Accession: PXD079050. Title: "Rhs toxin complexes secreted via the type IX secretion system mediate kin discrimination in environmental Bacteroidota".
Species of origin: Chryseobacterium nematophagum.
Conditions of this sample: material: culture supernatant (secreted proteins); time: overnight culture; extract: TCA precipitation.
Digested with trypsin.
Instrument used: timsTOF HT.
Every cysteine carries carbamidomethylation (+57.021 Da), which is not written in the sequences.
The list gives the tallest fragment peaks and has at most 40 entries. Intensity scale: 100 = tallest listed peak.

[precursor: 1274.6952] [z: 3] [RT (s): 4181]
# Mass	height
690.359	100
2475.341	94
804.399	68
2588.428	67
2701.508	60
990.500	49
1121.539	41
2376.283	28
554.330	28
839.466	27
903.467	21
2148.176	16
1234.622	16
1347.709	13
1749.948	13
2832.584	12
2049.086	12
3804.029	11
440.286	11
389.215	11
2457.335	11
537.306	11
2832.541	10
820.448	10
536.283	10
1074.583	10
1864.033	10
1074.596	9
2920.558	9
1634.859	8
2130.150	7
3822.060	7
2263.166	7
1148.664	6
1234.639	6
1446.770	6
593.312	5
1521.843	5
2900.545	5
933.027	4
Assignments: 389.215 y4, 536.283 y5 +F, 593.312 y6 +G, 690.359 y7 +P, 804.399 y8 +N, 903.467 y9 +V, 990.500 y10 +S, 1121.539 y11 +M, 1234.622 y12 +L, 1347.709 y13 +L, 1446.770 y14 +V, 1634.859 y31^2+, 440.286 b5, 554.330 b6 +N, 839.466 b9 +PST, 1148.664 b12 +PVL, 1521.843 b15 +MLE, 1749.948 b17 +DI, 2049.086 b20 +IAD, 2148.176 b21 +V, 2263.166 b22 +D, 2376.283 b23 +L, 2475.341 b24 +V, 2588.428 b25 +L, 2701.508 b26 +L, 2832.541 b27 +M, 537.306 b6-17, 2130.150 b21-18, 2457.335 b24-18, 3822.060 p
Sequences that fit:
#1 AGVVLNPSTPVLMLEDIIADVDLVLLMSVNPGFGGQK (99%)
Mods: none | Theoretical neutral mass: 3821.0359 Da | Mass error: +7.3 ppm | Matched intensity: 90% | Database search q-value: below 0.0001 | Protein: Ribulose-phosphate 3-epimerase (rpe, A0A3M7LD02) | Species: Chryseobacterium nematophagum | Neutral mass: 3821.064 Da | Order not fixed by the main ion series: A1-L5, P7-T9, P10-L12, M13-E15, D16-I17, I18-D20, G34-K37